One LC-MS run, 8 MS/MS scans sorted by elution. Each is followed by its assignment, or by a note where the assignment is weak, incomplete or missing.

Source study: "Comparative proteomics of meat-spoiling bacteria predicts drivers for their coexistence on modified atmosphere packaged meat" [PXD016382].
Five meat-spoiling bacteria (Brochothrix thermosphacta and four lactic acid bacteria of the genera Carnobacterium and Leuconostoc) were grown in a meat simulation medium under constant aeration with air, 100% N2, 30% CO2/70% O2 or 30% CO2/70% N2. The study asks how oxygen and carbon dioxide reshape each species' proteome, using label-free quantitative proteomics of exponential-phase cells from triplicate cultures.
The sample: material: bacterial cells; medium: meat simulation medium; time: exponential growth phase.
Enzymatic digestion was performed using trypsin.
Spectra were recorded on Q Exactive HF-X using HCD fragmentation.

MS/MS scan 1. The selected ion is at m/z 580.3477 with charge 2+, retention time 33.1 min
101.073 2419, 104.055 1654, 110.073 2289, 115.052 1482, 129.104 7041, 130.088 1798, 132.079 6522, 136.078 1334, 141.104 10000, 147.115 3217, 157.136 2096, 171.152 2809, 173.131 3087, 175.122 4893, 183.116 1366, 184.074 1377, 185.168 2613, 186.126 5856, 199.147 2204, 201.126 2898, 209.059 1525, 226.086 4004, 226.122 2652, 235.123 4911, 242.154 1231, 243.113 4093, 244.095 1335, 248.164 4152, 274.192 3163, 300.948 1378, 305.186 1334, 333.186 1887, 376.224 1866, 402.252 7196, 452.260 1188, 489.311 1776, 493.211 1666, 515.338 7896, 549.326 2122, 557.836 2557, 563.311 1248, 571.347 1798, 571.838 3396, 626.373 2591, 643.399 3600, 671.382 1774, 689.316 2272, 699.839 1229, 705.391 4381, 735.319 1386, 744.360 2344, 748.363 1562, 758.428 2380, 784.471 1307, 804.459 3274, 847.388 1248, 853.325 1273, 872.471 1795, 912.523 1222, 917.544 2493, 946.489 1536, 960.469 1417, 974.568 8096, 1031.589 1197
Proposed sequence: K[+57.0215]GLVSEIQTK
Confidence: 0.35
Other contenders: [+57.0215]-KGLVSEIQTK 0.35; none of these 0.30
Fragment assignments under the best match:
101.073 2419 "immonium Q", 104.055 1654 "none", 110.073 2289 "none", 115.052 1482 "none", 129.104 7041 "y1-H2O", 130.088 1798 "y1-NH3", 132.079 6522 "none", 136.078 1334 "none", 141.104 10000 "none", 147.115 3217 "y1", 157.136 2096 "none", 171.152 2809 "none", 173.131 3087 "none", 175.122 4893 "none", 183.116 1366 "none", 184.074 1377 "none", 185.168 2613 "none", 186.126 5856 "none", 199.147 2204 "none", 201.126 2898 "none", 209.059 1525 "none", 226.086 4004 "none", 226.122 2652 "b2-NH3", 235.123 4911 "none", 242.154 1231 "none", 243.113 4093 "none", 244.095 1335 "none", 248.164 4152 "y2", 274.192 3163 "none", 300.948 1378 "none", 305.186 1334 "none", 333.186 1887 "none", 376.224 1866 "y3", 402.252 7196 "none", 452.260 1188 "none", 489.311 1776 "y4", 493.211 1666 "none", 515.338 7896 "none", 549.326 2122 "none", 557.836 2557 "none", 563.311 1248 "none", 571.347 1798 "precursor-H2O(2+)", 571.838 3396 "precursor-NH3(2+)", 626.373 2591 "none", 643.399 3600 "none", 671.382 1774 "b6", 689.316 2272 "none", 699.839 1229 "none", 705.391 4381 "y6", 735.319 1386 "none", 744.360 2344 "none", 748.363 1562 "none", 758.428 2380 "none", 784.471 1307 "b7", 804.459 3274 "y7", 847.388 1248 "none", 853.325 1273 "none", 872.471 1795 "none", 912.523 1222 "b8", 917.544 2493 "y8", 946.489 1536 "none", 960.469 1417 "none", 974.568 8096 "y9", 1031.589 1197 "none"

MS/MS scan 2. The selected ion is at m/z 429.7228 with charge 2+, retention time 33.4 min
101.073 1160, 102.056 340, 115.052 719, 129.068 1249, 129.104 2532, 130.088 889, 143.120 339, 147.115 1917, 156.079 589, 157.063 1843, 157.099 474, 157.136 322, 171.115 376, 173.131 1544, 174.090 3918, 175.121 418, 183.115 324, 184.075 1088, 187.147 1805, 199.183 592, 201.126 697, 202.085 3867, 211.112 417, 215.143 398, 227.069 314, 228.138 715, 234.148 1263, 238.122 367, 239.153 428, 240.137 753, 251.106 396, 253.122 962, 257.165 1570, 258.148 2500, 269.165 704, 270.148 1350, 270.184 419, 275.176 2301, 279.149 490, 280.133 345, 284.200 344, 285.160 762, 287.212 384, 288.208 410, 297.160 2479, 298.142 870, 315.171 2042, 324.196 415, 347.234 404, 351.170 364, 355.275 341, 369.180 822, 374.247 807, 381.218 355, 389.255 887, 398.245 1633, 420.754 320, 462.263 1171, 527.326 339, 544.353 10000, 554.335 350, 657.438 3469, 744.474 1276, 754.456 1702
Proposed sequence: EN[-17.0265]GIDLSK
Confidence: 0.40
Other contenders: none of these 0.60
Fragment assignments:
101.073 1160 "none", 102.056 340 "a1", 115.052 719 "none", 129.068 1249 "none", 129.104 2532 "y1-H2O", 130.088 889 "y1-NH3", 143.120 339 "none", 147.115 1917 "y1", 156.079 589 "none", 157.063 1843 "none", 157.099 474 "none", 157.136 322 "none", 171.115 376 "none", 173.131 1544 "none", 174.090 3918 "none", 175.121 418 "none", 183.115 324 "none", 184.075 1088 "none", 187.147 1805 "none", 199.183 592 "none", 201.126 697 "none", 202.085 3867 "none", 211.112 417 "none", 215.143 398 "none", 227.069 314 "b2", 228.138 715 "none", 234.148 1263 "y2", 238.122 367 "none", 239.153 428 "none", 240.137 753 "none", 251.106 396 "none", 253.122 962 "none", 257.165 1570 "none", 258.148 2500 "none", 269.165 704 "none", 270.148 1350 "none", 270.184 419 "none", 275.176 2301 "none", 279.149 490 "none", 280.133 345 "none", 284.200 344 "none", 285.160 762 "none", 287.212 384 "none", 288.208 410 "none", 297.160 2479 "none", 298.142 870 "none", 315.171 2042 "none", 324.196 415 "none", 347.234 404 "y3", 351.170 364 "none", 355.275 341 "none", 369.180 822 "none", 374.247 807 "none", 381.218 355 "none", 389.255 887 "none", 398.245 1633 "none", 420.754 320 "none", 462.263 1171 "y4", 527.326 339 "none", 544.353 10000 "none", 554.335 350 "none", 657.438 3469 "none", 744.474 1276 "none", 754.456 1702 "none"

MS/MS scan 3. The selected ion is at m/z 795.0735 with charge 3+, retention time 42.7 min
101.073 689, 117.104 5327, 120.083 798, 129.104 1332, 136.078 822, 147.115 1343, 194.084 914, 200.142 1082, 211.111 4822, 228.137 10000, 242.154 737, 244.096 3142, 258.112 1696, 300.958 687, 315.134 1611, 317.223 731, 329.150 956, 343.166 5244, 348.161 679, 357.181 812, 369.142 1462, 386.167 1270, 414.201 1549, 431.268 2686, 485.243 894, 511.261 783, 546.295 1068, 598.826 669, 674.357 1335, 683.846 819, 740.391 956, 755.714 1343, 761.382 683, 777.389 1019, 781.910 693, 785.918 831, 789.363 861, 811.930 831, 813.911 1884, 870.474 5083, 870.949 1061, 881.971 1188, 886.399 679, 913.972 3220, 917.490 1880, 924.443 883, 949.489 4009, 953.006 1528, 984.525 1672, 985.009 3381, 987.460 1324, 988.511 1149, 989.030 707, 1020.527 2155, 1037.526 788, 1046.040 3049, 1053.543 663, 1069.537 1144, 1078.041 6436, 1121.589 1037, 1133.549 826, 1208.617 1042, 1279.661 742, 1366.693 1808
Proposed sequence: VQDAAASIM[+15.9949]ISASHNPVQDNGIK selected as M+1
Confidence: 0.99
Calculated mass: 2381.1645 Da; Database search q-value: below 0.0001; Order taken from the database: V1-Q2, S7-I8, P16-V17, G21-I22
Fragment assignments:
101.073 689 "immonium Q", 117.104 5327 "none", 120.083 798 "none", 129.104 1332 "y1-H2O", 136.078 822 "none", 147.115 1343 "y1", 194.084 914 "none", 200.142 1082 "a2", 211.111 4822 "b2-NH3", 228.137 10000 "b2", 242.154 737 "none", 244.096 3142 "internal QD", 258.112 1696 "internal DAA", 300.958 687 "none", 315.134 1611 "internal QDA", 317.223 731 "y3", 329.150 956 "internal DAAA", 343.166 5244 "b3", 348.161 679 "none", 357.181 812 "none", 369.142 1462 "none", 386.167 1270 "none", 414.201 1549 "b4", 431.268 2686 "y4", 485.243 894 "b5", 511.261 783 "none", 546.295 1068 "y5", 598.826 669 "none", 674.357 1335 "y6", 683.846 819 "y13(2+)", 740.391 956 "y14(2+)", 755.714 1343 "none", 761.382 683 "none", 777.389 1019 "none", 781.910 693 "y15-CH4SO(2+)", 785.918 831 "none", 789.363 861 "none", 811.930 831 "none", 813.911 1884 "y15(2+)", 870.474 5083 "y8", 870.949 1061 "none", 881.971 1188 "y17-CH4SO(2+)", 886.399 679 "none", 913.972 3220 "y17(2+)", 917.490 1880 "y18-CH4SO(2+)", 924.443 883 "none", 949.489 4009 "y18(2+)", 953.006 1528 "y19-CH4SO(2+)", 984.525 1672 "y9", 985.009 3381 "y19(2+)", 987.460 1324 "none", 988.511 1149 "none", 989.030 707 "none", 1020.527 2155 "y20(2+)", 1037.526 788 "none", 1046.040 3049 "y21-CH4SO(2+)", 1053.543 663 "none", 1069.537 1144 "y21-NH3(2+)", 1078.041 6436 "y21(2+)", 1121.589 1037 "y10", 1133.549 826 "y22-NH3(2+)", 1208.617 1042 "y11", 1279.661 742 "y12", 1366.693 1808 "y13"

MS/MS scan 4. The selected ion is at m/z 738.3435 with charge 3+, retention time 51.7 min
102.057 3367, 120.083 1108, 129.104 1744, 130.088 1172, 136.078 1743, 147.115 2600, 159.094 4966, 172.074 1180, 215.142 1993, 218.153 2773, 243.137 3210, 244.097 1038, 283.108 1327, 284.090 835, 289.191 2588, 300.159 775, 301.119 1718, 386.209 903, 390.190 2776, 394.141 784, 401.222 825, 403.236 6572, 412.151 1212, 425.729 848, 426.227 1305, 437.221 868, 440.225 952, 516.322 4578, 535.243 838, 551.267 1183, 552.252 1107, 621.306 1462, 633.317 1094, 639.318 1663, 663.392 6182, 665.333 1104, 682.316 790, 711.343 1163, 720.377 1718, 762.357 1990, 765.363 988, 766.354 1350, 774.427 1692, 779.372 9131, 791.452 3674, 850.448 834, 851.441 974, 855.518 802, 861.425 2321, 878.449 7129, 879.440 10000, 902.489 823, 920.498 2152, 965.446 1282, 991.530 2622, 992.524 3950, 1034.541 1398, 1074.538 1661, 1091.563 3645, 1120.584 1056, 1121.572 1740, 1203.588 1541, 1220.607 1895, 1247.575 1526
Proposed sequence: KDNPSIGDDYAAWPFGDSEK selected as M+1
Confidence: 0.90
Calculated mass: 2210.9756 Da; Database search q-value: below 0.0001; Order taken from the database: K1-A12, G16-E19
Fragment assignments:
102.057 3367 "immonium E", 120.083 1108 "immonium F", 129.104 1744 "y1-H2O", 130.088 1172 "y1-NH3", 136.078 1743 "immonium Y", 147.115 2600 "y1", 159.094 4966 "immonium W", 172.074 1180 "none", 215.142 1993 "none", 218.153 2773 "none", 243.137 3210 "none", 244.097 1038 "none", 283.108 1327 "none", 284.090 835 "none", 289.191 2588 "none", 300.159 775 "none", 301.119 1718 "none", 386.209 903 "none", 390.190 2776 "y7(2+)", 394.141 784 "none", 401.222 825 "none", 403.236 6572 "none", 412.151 1212 "none", 425.729 848 "none", 426.227 1305 "none", 437.221 868 "b4-H2O", 440.225 952 "none", 516.322 4578 "none", 535.243 838 "y5", 551.267 1183 "none", 552.252 1107 "none", 621.306 1462 "none", 633.317 1094 "none", 639.318 1663 "none", 663.392 6182 "none", 665.333 1104 "none", 682.316 790 "y6", 711.343 1163 "none", 720.377 1718 "none", 762.357 1990 "none", 765.363 988 "none", 766.354 1350 "none", 774.427 1692 "none", 779.372 9131 "y7", 791.452 3674 "none", 850.448 834 "none", 851.441 974 "none", 855.518 802 "none", 861.425 2321 "none", 878.449 7129 "none", 879.440 10000 "none", 902.489 823 "none", 920.498 2152 "none", 965.446 1282 "y8", 991.530 2622 "none", 992.524 3950 "none", 1034.541 1398 "none", 1074.538 1661 "none", 1091.563 3645 "none", 1120.584 1056 "none", 1121.572 1740 "none", 1203.588 1541 "none", 1220.607 1895 "none", 1247.575 1526 "b12"

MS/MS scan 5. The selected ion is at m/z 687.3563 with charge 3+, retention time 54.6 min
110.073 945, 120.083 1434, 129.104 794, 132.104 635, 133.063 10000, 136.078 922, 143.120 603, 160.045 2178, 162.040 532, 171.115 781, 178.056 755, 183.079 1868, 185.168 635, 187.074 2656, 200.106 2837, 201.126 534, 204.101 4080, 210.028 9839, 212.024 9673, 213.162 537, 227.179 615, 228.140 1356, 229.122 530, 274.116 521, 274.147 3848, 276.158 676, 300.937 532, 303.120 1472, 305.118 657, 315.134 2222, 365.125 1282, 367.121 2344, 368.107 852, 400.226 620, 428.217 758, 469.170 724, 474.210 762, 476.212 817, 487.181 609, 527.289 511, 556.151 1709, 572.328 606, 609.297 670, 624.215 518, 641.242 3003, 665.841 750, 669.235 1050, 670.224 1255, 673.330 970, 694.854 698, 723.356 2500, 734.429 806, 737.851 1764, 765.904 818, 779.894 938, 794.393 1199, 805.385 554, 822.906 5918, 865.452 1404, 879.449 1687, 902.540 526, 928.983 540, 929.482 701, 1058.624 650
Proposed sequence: AQDIVQVHDMAHELGIVAN
Confidence: 0.99
Calculated mass: 2059.0157 Da; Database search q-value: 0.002; Order taken from the database: A1-Q2, Q6-H12
Fragment assignments:
110.073 945 "immonium H", 120.083 1434 "none", 129.104 794 "none", 132.104 635 "none", 133.063 10000 "y1", 136.078 922 "none", 143.120 603 "none", 160.045 2178 "none", 162.040 532 "none", 171.115 781 "none", 178.056 755 "none", 183.079 1868 "b2-NH3", 185.168 635 "none", 187.074 2656 "y2-NH3", 200.106 2837 "b2", 201.126 534 "none", 204.101 4080 "y2", 210.028 9839 "none", 212.024 9673 "none", 213.162 537 "none", 227.179 615 "none", 228.140 1356 "none", 229.122 530 "none", 274.116 521 "none", 274.147 3848 "none", 276.158 676 "none", 300.937 532 "none", 303.120 1472 "none", 305.118 657 "none", 315.134 2222 "b3", 365.125 1282 "none", 367.121 2344 "none", 368.107 852 "none", 400.226 620 "a4", 428.217 758 "b4", 469.170 724 "none", 474.210 762 "none", 476.212 817 "none", 487.181 609 "none", 527.289 511 "b5", 556.151 1709 "none", 572.328 606 "none", 609.297 670 "none", 624.215 518 "none", 641.242 3003 "none", 665.841 750 "none", 669.235 1050 "none", 670.224 1255 "none", 673.330 970 "b12(2+)", 694.854 698 "none", 723.356 2500 "none", 734.429 806 "none", 737.851 1764 "b13(2+)", 765.904 818 "none", 779.894 938 "none", 794.393 1199 "b14(2+)", 805.385 554 "none", 822.906 5918 "b15(2+)", 865.452 1404 "none", 879.449 1687 "b16(2+)", 902.540 526 "none", 928.983 540 "b17(2+)", 929.482 701 "b17(2+)+i", 1058.624 650 "none"

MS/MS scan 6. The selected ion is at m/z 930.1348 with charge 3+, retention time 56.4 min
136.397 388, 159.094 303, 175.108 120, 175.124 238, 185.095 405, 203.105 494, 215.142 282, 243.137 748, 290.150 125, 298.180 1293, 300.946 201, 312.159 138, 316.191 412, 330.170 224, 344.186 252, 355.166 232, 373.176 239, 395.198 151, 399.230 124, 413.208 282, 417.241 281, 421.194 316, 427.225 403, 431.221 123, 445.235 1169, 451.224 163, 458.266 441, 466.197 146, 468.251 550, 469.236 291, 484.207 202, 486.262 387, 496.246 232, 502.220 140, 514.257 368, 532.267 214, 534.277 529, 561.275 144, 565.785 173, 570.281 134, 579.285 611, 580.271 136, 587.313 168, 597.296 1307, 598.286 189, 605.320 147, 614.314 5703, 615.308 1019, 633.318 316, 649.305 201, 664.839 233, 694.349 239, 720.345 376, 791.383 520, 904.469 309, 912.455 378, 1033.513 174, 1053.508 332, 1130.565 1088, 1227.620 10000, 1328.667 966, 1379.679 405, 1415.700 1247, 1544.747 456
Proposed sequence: VAWAGIC[+57.0215]GSDLHEYQEGPVFIPVDK selected as M+1
Confidence: 0.50
Other contenders: EAYGIVLAPQYSGFSTQSYHSRAQK 0.10; none of these 0.40
Fragment assignments under the best match:
136.397 388 "none", 159.094 303 "immonium W", 175.108 120 "none", 175.124 238 "none", 185.095 405 "none", 203.105 494 "none", 215.142 282 "none", 243.137 748 "none", 290.150 125 "none", 298.180 1293 "none", 300.946 201 "none", 312.159 138 "none", 316.191 412 "none", 330.170 224 "none", 344.186 252 "y3-NH3", 355.166 232 "none", 373.176 239 "none", 395.198 151 "none", 399.230 124 "none", 413.208 282 "none", 417.241 281 "none", 421.194 316 "none", 427.225 403 "none", 431.221 123 "none", 445.235 1169 "none", 451.224 163 "none", 458.266 441 "y4", 466.197 146 "none", 468.251 550 "none", 469.236 291 "none", 484.207 202 "none", 486.262 387 "none", 496.246 232 "none", 502.220 140 "none", 514.257 368 "none", 532.267 214 "none", 534.277 529 "none", 561.275 144 "none", 565.785 173 "none", 570.281 134 "none", 579.285 611 "none", 580.271 136 "none", 587.313 168 "none", 597.296 1307 "none", 598.286 189 "none", 605.320 147 "none", 614.314 5703 "none", 615.308 1019 "none", 633.318 316 "none", 649.305 201 "none", 664.839 233 "none", 694.349 239 "none", 720.345 376 "none", 791.383 520 "none", 904.469 309 "none", 912.455 378 "none", 1033.513 174 "none", 1053.508 332 "none", 1130.565 1088 "none", 1227.620 10000 "none", 1328.667 966 "none", 1379.679 405 "none", 1415.700 1247 "none", 1544.747 456 "none"

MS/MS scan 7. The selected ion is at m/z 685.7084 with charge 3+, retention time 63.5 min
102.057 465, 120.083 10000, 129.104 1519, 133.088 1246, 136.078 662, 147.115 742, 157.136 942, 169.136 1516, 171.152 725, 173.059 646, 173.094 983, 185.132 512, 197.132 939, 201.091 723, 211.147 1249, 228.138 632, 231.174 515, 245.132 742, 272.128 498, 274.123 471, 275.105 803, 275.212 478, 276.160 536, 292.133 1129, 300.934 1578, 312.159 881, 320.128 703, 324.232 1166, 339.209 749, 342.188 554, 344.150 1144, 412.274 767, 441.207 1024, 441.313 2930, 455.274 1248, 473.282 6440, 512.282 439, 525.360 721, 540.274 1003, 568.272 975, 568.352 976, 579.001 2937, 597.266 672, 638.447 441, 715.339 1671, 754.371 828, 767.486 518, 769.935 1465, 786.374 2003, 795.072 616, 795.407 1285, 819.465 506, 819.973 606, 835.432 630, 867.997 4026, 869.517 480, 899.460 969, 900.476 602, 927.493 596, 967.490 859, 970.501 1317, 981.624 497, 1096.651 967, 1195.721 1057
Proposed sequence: N[+0.9840]GFPVDEVVDLTEILHKK selected as M+1
Confidence: 0.90
Calculated mass: 2053.0732 Da; Order taken from the database: N1-G2, D6-V8, L11-T12
Fragment assignments:
102.057 465 "immonium E", 120.083 10000 "immonium F", 129.104 1519 "y1-H2O", 133.088 1246 "none", 136.078 662 "none", 147.115 742 "y1", 157.136 942 "none", 169.136 1516 "none", 171.152 725 "none", 173.059 646 "b2", 173.094 983 "none", 185.132 512 "none", 197.132 939 "none", 201.091 723 "none", 211.147 1249 "none", 228.138 632 "none", 231.174 515 "none", 245.132 742 "none", 272.128 498 "none", 274.123 471 "none", 275.105 803 "none", 275.212 478 "y2", 276.160 536 "none", 292.133 1129 "a3", 300.934 1578 "none", 312.159 881 "internal PVD", 320.128 703 "b3", 324.232 1166 "none", 339.209 749 "none", 342.188 554 "none", 344.150 1144 "internal VDE", 412.274 767 "y3", 441.207 1024 "internal PVDE", 441.313 2930 "none", 455.274 1248 "none", 473.282 6440 "none", 512.282 439 "none", 525.360 721 "y4", 540.274 1003 "internal PVDEV", 568.272 975 "none", 568.352 976 "none", 579.001 2937 "y15(3+)", 597.266 672 "none", 638.447 441 "y5", 715.339 1671 "none", 754.371 828 "none", 767.486 518 "y6", 769.935 1465 "y13(2+)", 786.374 2003 "none", 795.072 616 "none", 795.407 1285 "none", 819.465 506 "y14(2+)", 819.973 606 "y14(2+)+i", 835.432 630 "none", 867.997 4026 "y15(2+)", 869.517 480 "none", 899.460 969 "none", 900.476 602 "none", 927.493 596 "none", 967.490 859 "none", 970.501 1317 "none", 981.624 497 "y8", 1096.651 967 "y9", 1195.721 1057 "y10"

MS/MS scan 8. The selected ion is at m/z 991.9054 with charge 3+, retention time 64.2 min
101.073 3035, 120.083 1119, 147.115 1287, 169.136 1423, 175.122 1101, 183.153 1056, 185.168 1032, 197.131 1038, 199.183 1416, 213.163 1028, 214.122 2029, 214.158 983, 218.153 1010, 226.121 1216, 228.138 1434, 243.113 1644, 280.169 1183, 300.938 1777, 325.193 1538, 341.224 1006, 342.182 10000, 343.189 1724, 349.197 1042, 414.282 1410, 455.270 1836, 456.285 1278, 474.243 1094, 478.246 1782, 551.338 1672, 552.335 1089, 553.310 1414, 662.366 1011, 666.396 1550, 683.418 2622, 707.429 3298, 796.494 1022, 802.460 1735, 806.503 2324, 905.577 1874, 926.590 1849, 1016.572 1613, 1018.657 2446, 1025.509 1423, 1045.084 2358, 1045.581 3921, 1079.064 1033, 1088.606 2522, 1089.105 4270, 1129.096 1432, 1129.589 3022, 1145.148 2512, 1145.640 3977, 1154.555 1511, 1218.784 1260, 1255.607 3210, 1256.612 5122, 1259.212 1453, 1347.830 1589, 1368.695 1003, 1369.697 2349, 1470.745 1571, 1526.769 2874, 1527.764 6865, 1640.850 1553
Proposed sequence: VGSVINIISGPSNSADIESILVVGVHGPLK selected as M+2
Confidence: 0.90
Calculated mass: 2970.6390 Da; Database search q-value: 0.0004; Order taken from the database: V1-I5, N6-I7, P11-I17, S19-I20, G24-V25, G27-L29
Fragment assignments:
101.073 3035 "none", 120.083 1119 "none", 147.115 1287 "y1", 169.136 1423 "none", 175.122 1101 "none", 183.153 1056 "none", 185.168 1032 "none", 197.131 1038 "none", 199.183 1416 "none", 213.163 1028 "none", 214.122 2029 "none", 214.158 983 "none", 218.153 1010 "none", 226.121 1216 "b3-H2O", 228.138 1434 "none", 243.113 1644 "none", 280.169 1183 "none", 300.938 1777 "none", 325.193 1538 "b4-H2O", 341.224 1006 "internal INI", 342.182 10000 "none", 343.189 1724 "none", 349.197 1042 "none", 414.282 1410 "y4", 455.270 1836 "none", 456.285 1278 "b5", 474.243 1094 "none", 478.246 1782 "none", 551.338 1672 "y5", 552.335 1089 "none", 553.310 1414 "b6-NH3", 662.366 1011 "none", 666.396 1550 "b7-NH3", 683.418 2622 "b7", 707.429 3298 "y7", 796.494 1022 "none", 802.460 1735 "none", 806.503 2324 "y8", 905.577 1874 "y9", 926.590 1849 "none", 1016.572 1613 "y20(2+)", 1018.657 2446 "y10", 1025.509 1423 "none", 1045.084 2358 "y21(2+)", 1045.581 3921 "y21(2+)+i", 1079.064 1033 "none", 1088.606 2522 "y22(2+)", 1089.105 4270 "y22(2+)+i", 1129.096 1432 "none", 1129.589 3022 "none", 1145.148 2512 "y23(2+)", 1145.640 3977 "y23(2+)+i", 1154.555 1511 "none", 1218.784 1260 "y12", 1255.607 3210 "none", 1256.612 5122 "none", 1259.212 1453 "none", 1347.830 1589 "y13", 1368.695 1003 "none", 1369.697 2349 "none", 1470.745 1571 "none", 1526.769 2874 "none", 1527.764 6865 "none", 1640.850 1553 "none"